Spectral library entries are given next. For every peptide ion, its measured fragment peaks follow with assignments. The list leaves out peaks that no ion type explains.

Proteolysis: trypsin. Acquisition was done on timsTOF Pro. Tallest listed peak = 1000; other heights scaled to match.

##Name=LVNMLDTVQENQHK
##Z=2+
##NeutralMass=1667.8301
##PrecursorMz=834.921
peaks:
327.204 / 599 [b3]
345.157 / 93 [int VNM]
359.174 / 175 [int NML]
395.203 / 85 [y3-NH3]
458.240 / 120 [b4]
492.249 / 147 [y8++]
526.267 / 138 [y4]
606.297 / 90 [y10++]
686.351 / 90 [b6]
720.325 / 89 [y12-NH3++]
728.843 / 214 [y12++]
769.383 / 79 [b7-H2O]
783.371 / 691 [y6]
825.914 / 105 [parent-H2O++]
882.448 / 93 [y7]
983.486 / 123 [y8]
1098.516 / 451 [y9]
1211.600 / 80 [y10]
1668.827 / 1000 [parent]
Probability correct: 0.99